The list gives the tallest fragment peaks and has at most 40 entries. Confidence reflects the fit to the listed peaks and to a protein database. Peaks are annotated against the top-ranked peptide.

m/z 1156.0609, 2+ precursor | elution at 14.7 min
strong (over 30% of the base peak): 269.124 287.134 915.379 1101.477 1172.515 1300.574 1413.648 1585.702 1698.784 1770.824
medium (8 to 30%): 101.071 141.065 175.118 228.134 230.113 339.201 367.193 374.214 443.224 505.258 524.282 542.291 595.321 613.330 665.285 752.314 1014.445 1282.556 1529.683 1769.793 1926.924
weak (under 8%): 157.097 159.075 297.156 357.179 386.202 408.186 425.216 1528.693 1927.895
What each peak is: imm. Q (101.071); b2-H2O (141.065); int. VG (157.097); b2 (159.075); y1 (175.118); int. QV (228.134); int. TQ (230.113); b3-H2O (269.124); b3 (287.134); y3 (374.214); b4 (386.202); b5-H2O (425.216); b5 (443.224); y4 (505.258); b6-H2O (524.282); b6 (542.291); b7-H2O (595.321); b7 (613.330); y5 (665.285); y6 (752.314); y7 (915.379); y8 (1014.445); y9 (1101.477); y10 (1172.515); y11-H2O (1282.556); y11 (1300.574); y12 (1413.648); y13 (1528.693); y14 (1585.702); y15 (1698.784)
Interpretation: GTQVGVALGDLQASVYSC[Carbamidomethyl]MAQR - 0.99
Elemental formula: C96H159N29O33S2; Theoretical neutral mass: 2310.1097 Da; Intensity explained: 84%; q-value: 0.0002; Neutral mass: 2310.107 Da

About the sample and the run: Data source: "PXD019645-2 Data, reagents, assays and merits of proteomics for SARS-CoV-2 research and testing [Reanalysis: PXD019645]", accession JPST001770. The proteins were cleaved with trypsin. The peptides were measured on Orbitrap Fusion Lumos.